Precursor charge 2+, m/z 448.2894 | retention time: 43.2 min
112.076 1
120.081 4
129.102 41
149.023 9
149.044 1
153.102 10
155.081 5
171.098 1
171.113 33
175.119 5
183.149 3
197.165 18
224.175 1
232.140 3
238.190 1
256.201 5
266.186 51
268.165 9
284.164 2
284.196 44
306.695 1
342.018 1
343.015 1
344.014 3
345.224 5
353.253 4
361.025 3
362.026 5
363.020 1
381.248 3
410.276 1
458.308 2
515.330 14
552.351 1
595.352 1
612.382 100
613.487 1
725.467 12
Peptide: (+42.01)-KLPGIIGR
Match confidence: 99%
Formula: C41H74N12O10
Calculated mass: 894.5651 Da
Protein: Histamine N-methyltransferase (HNMT, P50135)
Location: 39-46
Observed mass: 894.564 Da
Order taken from the database: none
Fragment annotation: y1 (175.12), y2 (232.14), y3 (345.22), y4 (458.31), y5 (515.33), y6 (612.38), y6^2 (306.70), y7 (725.47), b1 (171.11), b2 (284.20), b3 (381.25), y6-NH3 (595.35), b2-H2O (266.19), a2 (256.20), a3 (353.25), internal PG (155.08), internal LPG (268.17)

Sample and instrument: Sample from Homo sapiens. Proteins were subjected to digestion with trypsin. Fragmentation mode: HCD.